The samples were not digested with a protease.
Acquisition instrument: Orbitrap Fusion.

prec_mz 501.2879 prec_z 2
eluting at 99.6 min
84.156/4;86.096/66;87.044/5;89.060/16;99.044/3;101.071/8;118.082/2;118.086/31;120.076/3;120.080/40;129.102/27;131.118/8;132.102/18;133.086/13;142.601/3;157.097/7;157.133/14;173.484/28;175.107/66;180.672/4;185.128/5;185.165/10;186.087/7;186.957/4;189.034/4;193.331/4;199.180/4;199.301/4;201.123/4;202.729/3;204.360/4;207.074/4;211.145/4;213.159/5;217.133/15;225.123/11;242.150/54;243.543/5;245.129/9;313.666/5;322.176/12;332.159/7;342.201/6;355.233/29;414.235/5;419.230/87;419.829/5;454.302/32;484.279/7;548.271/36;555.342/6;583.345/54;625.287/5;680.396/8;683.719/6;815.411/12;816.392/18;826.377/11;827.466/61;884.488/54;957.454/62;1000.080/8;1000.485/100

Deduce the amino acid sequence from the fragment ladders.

In neutral form, the 2+ precursor at m/z 501.2879 has a mass of 1000.561 Da.

y series | from C-terminus | start H2O + H+ (19.018):
y1 118.086: +99.068 = V
y2 175.107: +57.021 = G
y3 322.176: +147.069 = F
y4 419.230: +97.054 = P
y5 548.271: +129.041 = E
Remainder from the last y ion to MH+: 453.30 = an open gap

b series, read from the N-terminus, starting from a proton (1.007):
b2 242.150: +241.143 = a gap that could be L/I + Q
b3 355.233: +113.083 = L/I
b4 454.302: +99.069 = V
b5 583.345: +129.043 = E
b6 680.396: +97.051 = P
b7 827.466: +147.070 = F
b8 884.488: +57.022 = G
From: last b ion; to: whole peptide (MH+ - H2O); difference: 99.07 = V

Combined: <241.143>LVEPFGV. These steps give only the mass of each gap. Leu and Ile weigh the same, so both are written L.

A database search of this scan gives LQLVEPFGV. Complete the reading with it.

LQ weighs 241.143, for the gap of 241.143.
Whole peptide: calculated 1000.559 Da, measured 1000.561.

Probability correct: 99%
Identified fragments: 118.086 -> y1, 175.107 -> y2, 322.176 -> y3, 419.230 -> y4, 548.271 -> y5, 242.150 -> b2, 355.233 -> b3, 454.302 -> b4, 583.345 -> b5, 680.396 -> b6, 827.466 -> b7, 884.488 -> b8, 157.097 -> y2-H2O, 225.123 -> b2-NH3, 185.165 -> internal LV-CO, 213.159 -> internal LV, 217.133 -> internal PF-CO, 245.129 -> internal PF, 342.201 -> internal LVE, 86.096 -> L/I immonium, 101.071 -> Q immonium, 120.080 -> F immonium